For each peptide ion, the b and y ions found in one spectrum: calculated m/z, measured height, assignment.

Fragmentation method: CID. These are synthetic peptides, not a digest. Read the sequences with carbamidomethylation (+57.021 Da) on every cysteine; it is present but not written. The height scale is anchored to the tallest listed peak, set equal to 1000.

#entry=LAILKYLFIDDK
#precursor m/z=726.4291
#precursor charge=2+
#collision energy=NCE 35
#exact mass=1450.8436
# m/z;intensité;attribution
262.140;380;y2
298.213;252;b3
377.167;261;y3
408.273;10;b7++
411.297;106;b4
457.237;14;y7++
481.807;9;b8++
490.251;123;y4
521.284;80;y8++
538.349;37;b9++
539.392;88;b5
577.826;128;y9++
634.368;369;y10++
637.319;488;y5
653.376;54;b11++
669.887;81;y11++
702.455;222;b6
750.403;241;y6
815.539;278;b7
913.467;1000;y7
962.607;221;b8
1041.562;536;y8
1075.691;325;b9
1154.646;266;y9
1190.718;452;b10
1267.730;57;y10
1305.745;110;b11
1338.767;6;y11
//

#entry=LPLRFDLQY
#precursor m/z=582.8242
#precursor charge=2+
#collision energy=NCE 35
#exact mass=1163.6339
# m/z;intensité;attribution
182.081;54;y1
211.144;17;b2
310.140;71;y2
324.228;5;b3
371.716;21;b6++
423.224;36;y3
428.258;59;b7++
480.329;71;b4
492.287;1000;b8++
526.282;202;y8++
538.251;10;y4
627.398;38;b5
685.319;25;y5
742.425;181;b6
841.420;30;y6
855.509;388;b7
954.504;57;y7
983.567;368;b8
1051.557;30;y8
//

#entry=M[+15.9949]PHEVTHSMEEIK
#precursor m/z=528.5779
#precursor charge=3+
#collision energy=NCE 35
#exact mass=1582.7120
# m/z;intensité;attribution
191.581;1;b3++
195.123;2;y3++
245.095;115;b2
256.102;4;b4++
259.645;7;y4++
260.197;236;y2
325.165;5;y5++
356.160;3;b6++
368.681;7;y6++
382.154;13;b3
389.239;44;y3
424.690;52;b7++
437.210;56;y7++
468.206;45;b8++
511.197;158;b4
518.282;48;y4
533.726;5;b9++
537.268;17;y9++
598.247;59;b10++
601.790;85;y10++
610.265;16;b5
649.323;65;y5
662.768;605;b11++
670.319;1000;y11++
711.313;28;b6
719.310;87;b12++
736.355;167;y6
848.372;8;b7
873.413;10;y7
935.404;2;b8
974.461;9;y8
1066.444;1;b9
1073.530;17;y9
1195.487;1;b10
1202.572;7;y10
//

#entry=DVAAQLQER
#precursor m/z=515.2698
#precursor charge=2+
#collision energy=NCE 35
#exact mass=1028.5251
# m/z;intensité;attribution
175.119;50;y1
215.103;386;b2
273.156;3;y4++
286.140;293;b3
304.162;176;y2
337.185;23;y5++
357.177;277;b4
372.704;25;y6++
408.222;876;y7++
432.220;325;y3
457.756;22;y8++
485.235;187;b5
545.304;333;y4
598.320;244;b6
673.363;488;y5
726.378;142;b7
744.400;476;y6
815.437;1000;y7
855.421;94;b8
//

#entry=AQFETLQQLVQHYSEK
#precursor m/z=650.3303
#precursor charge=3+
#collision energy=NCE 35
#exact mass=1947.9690
# m/z;intensité;attribution
182.097;1;y3++
200.103;30;b2
276.155;1;y2
332.158;1;y5++
347.171;12;b3
363.187;1;y3
396.188;1;y6++
445.722;7;y7++
476.214;5;b4
502.264;4;y8++
526.251;2;y4
566.293;4;y9++
577.262;4;b5
630.323;22;y10++
663.310;3;y5
686.865;20;y11++
690.346;3;b6
737.388;53;y12++
791.368;4;y6
793.902;7;b13++
801.910;123;y13++
818.404;5;b7
837.418;1;b14++
875.444;1000;y14++
890.437;3;y7
946.463;2;b8
1003.521;1;y8
1059.547;2;b9
1131.579;1;y9
1158.615;1;b10
1286.674;1;b11
1473.770;1;y12
//

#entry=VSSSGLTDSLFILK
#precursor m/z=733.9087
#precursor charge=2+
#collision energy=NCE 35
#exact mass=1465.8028
# m/z;intensité;attribution
260.197;82;y2
274.140;8;b3
361.172;20;b4
373.281;123;y3
418.193;23;b5
418.250;23;y7++
520.349;256;y4
525.316;16;y9++
531.277;118;b6
553.826;8;y10++
597.342;32;y11++
632.325;489;b7
633.433;105;y5
640.858;291;y12++
684.374;110;y13++
720.465;150;y6
747.352;34;b8
834.384;16;b9
835.492;369;y7
936.540;1000;y8
947.468;75;b10
1049.624;225;y9
1094.536;66;b11
1106.646;310;y10
1193.678;138;y11
1207.620;121;b12
1280.710;139;y12
1320.705;89;b13
1367.742;26;y13
//

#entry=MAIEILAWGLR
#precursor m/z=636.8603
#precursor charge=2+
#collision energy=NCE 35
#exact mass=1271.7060
# m/z;intensité;attribution
203.085;59;b2
288.203;201;y2
316.169;124;b3
345.224;869;y3
358.216;6;y6++
414.758;8;y7++
445.212;223;b4
479.279;6;y8++
531.304;1000;y4
535.821;252;y9++
558.296;481;b5
571.340;14;y10++
602.341;905;y5
671.380;534;b6
715.425;688;y6
742.417;674;b7
828.509;324;y7
928.496;606;b8
957.552;376;y8
985.518;235;b9
1070.636;144;y9
1098.602;203;b10
1141.673;24;y10
//

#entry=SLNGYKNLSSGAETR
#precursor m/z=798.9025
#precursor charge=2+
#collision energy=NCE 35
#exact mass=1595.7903
# m/z;intensité;attribution
276.167;233;y2
315.166;17;b3
354.170;63;y7++
372.188;50;b4
389.198;12;b7++
405.209;75;y3
467.733;5;y9++
476.246;41;y4
489.256;41;b9++
531.781;40;y10++
533.268;141;y5
535.251;79;b5
596.801;4;b12++
613.312;51;y11++
620.300;283;y6
641.823;157;y12++
663.346;55;b6
698.844;646;y13++
707.332;680;y7
755.386;207;y14++
777.389;524;b7
820.416;374;y8
890.473;177;b8
934.459;1000;y9
977.505;82;b9
1062.554;578;y10
1064.537;93;b10
1121.559;33;b11
1192.596;36;b12
1225.617;101;y11
1282.639;127;y12
1321.638;174;b13
1396.682;49;y13
1422.686;17;b14
//

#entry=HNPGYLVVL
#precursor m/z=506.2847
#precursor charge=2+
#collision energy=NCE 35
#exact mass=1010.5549
# m/z;intensité;attribution
231.170;120;y2
252.109;3;b2
285.127;1;b5++
330.239;12;y3
341.669;10;b6++
349.162;1;b3
391.203;187;b7++
406.183;1;b4
440.737;1000;b8++
443.323;11;y4
569.247;16;b5
606.386;2;y5
663.408;1;y6
682.331;38;b6
760.460;5;y7
781.399;304;b7
880.468;61;b8
//

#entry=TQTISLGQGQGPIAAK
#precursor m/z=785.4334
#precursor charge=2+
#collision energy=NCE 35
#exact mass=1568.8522
# m/z;intensité;attribution
218.150;1;y2
230.114;35;b2
289.187;161;y3
331.161;49;b3
371.216;4;y8++
402.271;2;y4
435.246;2;y9++
444.245;61;b4
499.324;116;y5
520.298;8;y11++
531.277;41;b5
556.345;439;y6
563.814;52;y12++
620.356;21;y13++
644.361;117;b6
670.880;191;y14++
684.404;101;y7
701.383;48;b7
734.910;11;y15++
741.425;457;y8
829.441;129;b8
869.484;195;y9
886.463;53;b9
926.505;1000;y10
1014.521;193;b10
1039.589;203;y11
1071.543;112;b11
1126.621;717;y12
1168.596;4;b12
1239.706;125;y13
1281.680;252;b13
1340.753;160;y14
1352.717;189;b14
1423.754;130;b15
//

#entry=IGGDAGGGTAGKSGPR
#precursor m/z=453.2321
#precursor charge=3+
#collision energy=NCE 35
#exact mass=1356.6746
# m/z;intensité;attribution
171.113;28;b2
175.119;1;y1
208.616;1;y4++
228.134;6;b3
272.172;1;y2
301.174;11;y6++
329.193;2;y3
336.693;2;y7++
343.161;27;b4
387.217;3;y8++
414.198;13;b5
416.225;12;y4
444.238;14;y10++
471.220;3;b6
472.749;154;y11++
508.268;114;y12++
515.252;1;b13++
528.241;1;b7
544.320;1;y5
565.781;44;y13++
585.263;11;b8
592.289;1;b15++
594.292;334;y14++
601.342;4;y6
622.803;1000;y15++
672.379;2;y7
686.310;1;b9
757.348;1;b10
773.426;1;y8
814.369;1;b11
830.448;1;y9
887.469;1;y10
944.491;1;y11
1015.528;1;y12
//

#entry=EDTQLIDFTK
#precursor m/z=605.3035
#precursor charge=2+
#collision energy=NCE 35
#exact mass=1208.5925
# m/z;intensité;attribution
245.077;29;b2
248.160;61;y2
312.174;5;y5++
346.124;101;b3
395.229;117;y3
432.745;43;y7++
474.183;112;b4
483.269;55;y8++
510.256;1000;y4
587.267;978;b5
623.340;467;y5
700.351;134;b6
736.424;350;y6
815.378;43;b7
864.483;55;y7
962.447;67;b8
965.530;57;y8
1063.494;89;b9
1080.557;5;y9
//